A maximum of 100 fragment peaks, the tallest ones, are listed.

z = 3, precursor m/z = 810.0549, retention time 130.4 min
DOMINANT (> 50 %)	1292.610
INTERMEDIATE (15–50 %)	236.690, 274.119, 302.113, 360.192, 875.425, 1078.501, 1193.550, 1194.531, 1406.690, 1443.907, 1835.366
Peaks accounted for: a2 (274.12), b2 (302.11), y17^2 (875.43), y11 (1078.50), y12 (1193.55), y13 (1292.61)
Sequences that fit:
1. DWYTLMNVIVN(+0.98)GSASEADSARK	0.60
2. another sequence or form	0.40

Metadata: Sample source (organism): Salmonella enterica subsp. enterica serovar Typhimurium str. 14028S. Sample details: strain: 14028s (NCTC 12023); genotype: wild type; material: whole cell lysate; treatment: growth temperature 20 °C; medium: LB medium. Peptides were produced with trypsin as the protease. Acquisition was done on Q Exactive.